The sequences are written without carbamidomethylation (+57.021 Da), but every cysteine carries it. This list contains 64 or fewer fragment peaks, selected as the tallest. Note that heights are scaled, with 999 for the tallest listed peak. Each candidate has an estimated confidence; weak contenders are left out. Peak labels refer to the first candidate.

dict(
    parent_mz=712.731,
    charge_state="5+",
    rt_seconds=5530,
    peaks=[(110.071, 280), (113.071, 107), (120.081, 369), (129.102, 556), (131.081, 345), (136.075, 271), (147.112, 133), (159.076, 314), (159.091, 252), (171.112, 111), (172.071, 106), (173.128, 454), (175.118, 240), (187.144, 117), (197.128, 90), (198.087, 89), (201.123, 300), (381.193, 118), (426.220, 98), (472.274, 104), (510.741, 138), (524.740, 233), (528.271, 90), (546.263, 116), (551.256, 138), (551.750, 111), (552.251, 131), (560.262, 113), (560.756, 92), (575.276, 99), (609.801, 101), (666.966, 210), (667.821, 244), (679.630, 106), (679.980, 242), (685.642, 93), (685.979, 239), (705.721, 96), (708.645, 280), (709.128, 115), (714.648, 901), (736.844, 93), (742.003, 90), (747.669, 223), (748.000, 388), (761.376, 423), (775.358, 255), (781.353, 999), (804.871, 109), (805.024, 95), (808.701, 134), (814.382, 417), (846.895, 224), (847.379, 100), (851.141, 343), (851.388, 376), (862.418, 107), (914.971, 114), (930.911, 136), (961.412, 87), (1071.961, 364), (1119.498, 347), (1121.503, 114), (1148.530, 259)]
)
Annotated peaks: 110.071 imm. H, 131.081 a2, 136.075 imm. Y, 159.076 b2, 159.091 imm. W, 171.112 internal VA, 172.071 internal GN, 173.128 internal VT-CO, 175.118 y1, 198.087 b3-H2O, 201.123 internal VT, 381.193 y6++, 426.220 y3, 524.740 b10++, 551.256 b11-H2O++, 551.750 b11-NH3++, 552.251 b11-NH3++ isotope, 560.262 b11++, 609.801 b12++, 667.821 y11++, 685.642 y17+++, 709.128 p-H2O^5, 714.648 y18+++, 747.669 y19+++, 748.000 y19+++ isotope, 761.376 y6, 781.353 y20+++, 814.382 y21+++, 862.418 y7, 930.911 y15++, 1119.498 b11, 1148.530 y10
Top candidate: GTGENYRGNVAVTVSGHTCQHWSAQTPHTHNR (confidence 90%)
Theoretical neutral mass: 3558.6308 Da
Share of listed intensity explained: 60%
Cleavages seen: 14 of 31
Source protein: Plasminogen (PLG, P00747)
Location: 278-309
Measured neutral mass: 3558.619 Da
Order not shown by the fragments: G1-T2, G3-V10, G16-H17, T18-H21, S23-Q25, P27-T29, H30-N31

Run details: Origin (species): Homo sapiens. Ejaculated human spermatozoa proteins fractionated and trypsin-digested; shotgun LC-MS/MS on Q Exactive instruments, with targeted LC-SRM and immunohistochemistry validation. Conditions of this sample: material: ejaculated spermatozoa. Cleavage enzyme: trypsin. The technique used to fragment the peptides was HCD.